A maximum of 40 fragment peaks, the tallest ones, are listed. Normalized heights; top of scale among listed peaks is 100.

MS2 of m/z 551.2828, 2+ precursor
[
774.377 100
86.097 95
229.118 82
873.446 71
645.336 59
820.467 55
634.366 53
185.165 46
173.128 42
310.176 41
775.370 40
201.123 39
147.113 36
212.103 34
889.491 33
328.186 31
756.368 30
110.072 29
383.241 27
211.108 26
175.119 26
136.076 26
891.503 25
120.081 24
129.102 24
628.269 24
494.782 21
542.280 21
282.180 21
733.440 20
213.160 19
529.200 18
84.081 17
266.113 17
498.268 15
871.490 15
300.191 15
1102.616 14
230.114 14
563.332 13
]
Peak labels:
m/z 147.11: y1 +K
m/z 383.24: y3 +HV
m/z 498.27: y4 +D
m/z 645.34: y5 +F
m/z 774.38: y6 +E
m/z 873.45: y7 +V
m/z 229.12: b2 +(fo)-VT
m/z 328.19: b3 +V
m/z 129.10: y1-H2O
m/z 756.37: y6-H2O
m/z 211.11: b2-H2O
m/z 310.18: b3-H2O
m/z 201.12: a2
m/z 300.19: a3
m/z 542.28: precursor-H2O²⁺
m/z 84.08: immonium K-NH3
m/z 110.07: immonium H
m/z 120.08: immonium F
Top candidate: (fo)-VTVEFDHVK (confidence 0.65); VT(fo)VEFDHVK (confidence 0.25)

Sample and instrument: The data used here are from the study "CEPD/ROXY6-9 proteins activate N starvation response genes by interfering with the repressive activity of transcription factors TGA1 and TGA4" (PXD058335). The analysed material came from Arabidopsis thaliana. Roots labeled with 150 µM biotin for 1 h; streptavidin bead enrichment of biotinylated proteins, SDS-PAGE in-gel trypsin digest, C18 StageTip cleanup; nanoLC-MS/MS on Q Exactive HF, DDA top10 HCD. The sample: strain: Col-0; material: root; treatment: biotin 150 µM, 1 h; extract: streptavidin pull-down of biotinylated proteins. For digestion, trypsin was used. Source instrument: Q Exactive HF. The peak lists were processed by MaxQuant, which moves fragments of known charge to their 1+ m/z.